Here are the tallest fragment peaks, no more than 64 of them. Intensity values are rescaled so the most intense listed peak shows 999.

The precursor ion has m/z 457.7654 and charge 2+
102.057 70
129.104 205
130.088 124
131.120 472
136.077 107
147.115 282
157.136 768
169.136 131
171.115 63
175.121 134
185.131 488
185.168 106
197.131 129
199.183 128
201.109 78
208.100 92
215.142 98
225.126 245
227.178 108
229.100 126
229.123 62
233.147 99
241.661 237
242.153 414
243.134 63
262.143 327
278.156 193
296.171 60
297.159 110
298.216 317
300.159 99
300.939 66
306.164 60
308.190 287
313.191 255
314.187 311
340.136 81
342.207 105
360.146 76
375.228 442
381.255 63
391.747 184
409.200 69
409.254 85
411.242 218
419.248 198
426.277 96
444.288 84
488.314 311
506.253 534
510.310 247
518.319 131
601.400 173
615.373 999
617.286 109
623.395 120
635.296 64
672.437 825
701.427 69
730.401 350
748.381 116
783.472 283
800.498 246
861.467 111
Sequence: ALDPVIMR (99%)
Mods: none
Error: +11.7 ppm
Matched intensity: 26%
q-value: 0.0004
Precursor neutral mass: 913.516 Da
Matched peaks:
615.37  y5
157.14  a2
185.13  b2
730.40  y6
308.19  y5++
419.25  y3
175.12  y1
518.32  y4
300.16  b3
306.16  y2
Probable co-eluting peptide: KANPVILEPMMK/3 at m/z 457.60, with y1 147.12, y2 278.16, b3 314.19, y3 409.20, b4 411.24, y4 506.25, b5 510.31, b6 623.40, y5 635.30, y6 748.38, y7 861.47

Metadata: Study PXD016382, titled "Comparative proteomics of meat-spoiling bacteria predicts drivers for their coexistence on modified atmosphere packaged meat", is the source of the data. Five meat-spoiling bacteria (Brochothrix thermosphacta and four lactic acid bacteria of the genera Carnobacterium and Leuconostoc) were grown in a meat simulation medium under constant aeration with air, 100% N2, 30% CO2/70% O2 or 30% CO2/70% N2. The study asks how oxygen and carbon dioxide reshape each species' proteome, using label-free quantitative proteomics of exponential-phase cells from triplicate cultures. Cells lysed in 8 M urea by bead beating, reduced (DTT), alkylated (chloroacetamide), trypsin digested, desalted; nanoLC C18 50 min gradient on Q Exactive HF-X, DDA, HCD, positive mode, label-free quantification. Recorded for this sample: material: bacterial cells; medium: meat simulation medium; time: exponential growth phase. The protein sample was treated with trypsin for digestion. Mass spectrometer Q Exactive HF-X, fragmentation HCD.